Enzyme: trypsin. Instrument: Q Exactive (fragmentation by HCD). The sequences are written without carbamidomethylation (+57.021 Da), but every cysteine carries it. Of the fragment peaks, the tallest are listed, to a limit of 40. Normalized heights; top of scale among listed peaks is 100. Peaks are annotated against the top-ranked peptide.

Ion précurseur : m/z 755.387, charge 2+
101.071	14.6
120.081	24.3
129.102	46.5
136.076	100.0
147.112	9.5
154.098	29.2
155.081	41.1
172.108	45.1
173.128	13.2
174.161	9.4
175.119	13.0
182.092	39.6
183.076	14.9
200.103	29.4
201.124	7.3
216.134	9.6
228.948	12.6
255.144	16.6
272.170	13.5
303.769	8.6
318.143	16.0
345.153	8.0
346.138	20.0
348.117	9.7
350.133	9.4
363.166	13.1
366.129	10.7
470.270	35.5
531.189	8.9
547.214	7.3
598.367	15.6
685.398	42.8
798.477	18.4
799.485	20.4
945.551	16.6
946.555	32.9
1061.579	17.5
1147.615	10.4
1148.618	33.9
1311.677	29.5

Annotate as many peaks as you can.
136.08 imm. Y
172.11 a2
685.40 y6
182.09 b2-H2O
470.27 y4
200.10 b2
120.08 imm. F
346.14 b3-NH3
798.48 y7
255.14 y2-NH3
945.55 y8
598.37 y5
183.08 b2-NH3
101.07 a1
272.17 y2
173.13 int(LS-CO)
363.17 b3
175.12 y1
366.13 int(YSD)
1147.62 y10
348.12 int(YSD-H2O)
216.13 int(SK)
350.13 int(SDF)
345.15 b3-H2O
201.12 int(LS)
547.21 b5-H2O

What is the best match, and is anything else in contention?
QAYSDFLSKPTPR
ID confidence: very strong, 99%

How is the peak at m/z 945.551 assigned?
m/z 945.551 is due to y8, that is, the last 8 residues (FLSKPTPR), charge 1+.

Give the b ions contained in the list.
b2 and b3.

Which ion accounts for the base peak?
m/z 136.076 is labelled imm. Y, which refers to the immonium ion of tyrosine.